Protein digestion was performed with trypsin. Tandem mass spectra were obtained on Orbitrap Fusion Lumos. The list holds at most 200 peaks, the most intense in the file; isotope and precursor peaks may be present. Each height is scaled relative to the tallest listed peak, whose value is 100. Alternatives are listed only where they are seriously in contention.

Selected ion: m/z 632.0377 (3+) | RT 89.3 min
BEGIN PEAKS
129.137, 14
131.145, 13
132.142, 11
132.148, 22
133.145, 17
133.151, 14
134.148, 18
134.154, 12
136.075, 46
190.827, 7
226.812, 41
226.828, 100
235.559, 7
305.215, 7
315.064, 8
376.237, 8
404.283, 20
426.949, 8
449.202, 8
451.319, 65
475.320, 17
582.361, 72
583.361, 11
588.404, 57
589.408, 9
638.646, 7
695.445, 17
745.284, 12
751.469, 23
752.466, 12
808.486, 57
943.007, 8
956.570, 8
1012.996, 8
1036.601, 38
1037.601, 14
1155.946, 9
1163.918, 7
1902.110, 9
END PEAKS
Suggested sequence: (tmtpro)-VALYGIDYLMK(tmtpro) (confident)
Modifications: a TMTpro tag on the N-terminus and a TMTpro tag on K11
Precursor mass error: -1.0 ppm
Share of listed intensity explained: 71%
Bonds covered: 9 of 10
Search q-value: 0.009
Measured neutral mass: 1893.091 Da
Fragment assignments: y1 451.319; y2 582.361; y3 695.445; b1 404.283; b2 475.320; b3 588.404; b4 751.469; b5 808.486; b7 1036.601; int(YGID) 449.202; imm. Y 136.075; whole tag 305.215; reporter 129.137; reporter 131.145; reporter 132.142; reporter 132.148; reporter 133.145; reporter 133.151; reporter 134.148; reporter 134.154; y2 isotope 583.361; b3 isotope 589.408; b4 isotope 752.466; b7 isotope 1037.601